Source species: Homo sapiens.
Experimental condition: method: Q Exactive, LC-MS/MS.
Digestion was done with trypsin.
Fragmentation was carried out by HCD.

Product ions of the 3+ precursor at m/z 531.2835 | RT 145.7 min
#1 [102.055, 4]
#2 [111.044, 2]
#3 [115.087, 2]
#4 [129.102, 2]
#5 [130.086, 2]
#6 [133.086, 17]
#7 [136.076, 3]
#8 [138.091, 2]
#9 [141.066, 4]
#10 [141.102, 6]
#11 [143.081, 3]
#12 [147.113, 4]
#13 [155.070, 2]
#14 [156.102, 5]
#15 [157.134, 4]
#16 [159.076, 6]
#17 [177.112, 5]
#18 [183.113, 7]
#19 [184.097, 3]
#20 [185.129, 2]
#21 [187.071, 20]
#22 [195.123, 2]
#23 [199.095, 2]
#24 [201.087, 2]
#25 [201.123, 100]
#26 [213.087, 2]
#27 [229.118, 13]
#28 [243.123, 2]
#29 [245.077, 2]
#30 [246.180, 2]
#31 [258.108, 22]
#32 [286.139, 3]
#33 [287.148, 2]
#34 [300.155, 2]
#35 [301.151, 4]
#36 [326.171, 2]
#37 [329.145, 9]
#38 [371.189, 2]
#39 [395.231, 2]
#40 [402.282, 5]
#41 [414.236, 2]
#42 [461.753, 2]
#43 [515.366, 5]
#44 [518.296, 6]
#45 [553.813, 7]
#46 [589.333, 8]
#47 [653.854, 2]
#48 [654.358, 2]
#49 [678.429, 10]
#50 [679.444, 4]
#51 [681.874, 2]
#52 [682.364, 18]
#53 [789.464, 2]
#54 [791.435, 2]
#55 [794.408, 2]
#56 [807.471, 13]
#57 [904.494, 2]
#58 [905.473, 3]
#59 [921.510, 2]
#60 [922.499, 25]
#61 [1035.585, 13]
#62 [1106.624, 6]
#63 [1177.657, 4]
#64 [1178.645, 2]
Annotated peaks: 147.113 y1 +K; 246.180 y2 +V; 402.282 y3 +R; 515.366 y4 +L; 678.429 y5 +Y; 807.471 y6 +E; 922.499 y7 +N(deam); 461.753 y7²⁺; 1035.585 y8 +L; 518.296 y8²⁺; 1106.624 y9 +A; 553.813 y9²⁺; 1177.657 y10 +A; 589.333 y10²⁺; 653.854 y11²⁺ +E; 682.364 y12²⁺ +G; 229.118 b2 +DL; 286.139 b3 +G; 129.102 y1-H2O; 130.086 y1-NH3; 789.464 y6-H2O; 395.231 y6-H2O²⁺; 904.494 y7-H2O; 905.473 y7-NH3; 201.123 a2; 115.087 internal-AA-CO; 143.081 internal-AA; 157.134 internal-AL-CO; 159.076 internal-GE-CO; 185.129 internal-AL; 187.071 internal-GE; 201.087 internal-EA; 245.077 internal-N(deam)E; 258.108 internal-GEA; 300.155 internal-LGE; 329.145 internal-GEAA; 102.055 imm(E); 136.076 imm(Y); 654.358 y11²⁺ isotope
Assignment: DLGEAALN(deam)EYLRVK (99%)
PTMs: deamidation on N8
Mass error: +2.1 ppm
Matched intensity: 80%
Bond coverage: 12 of 13
Protein: Cytosolic 10-formyltetrahydrofolate dehydrogenase (ALDH1L1, O75891)
Residues: 883-896
Protein's organism: Homo sapiens
Order not shown by the fragments: D1-L2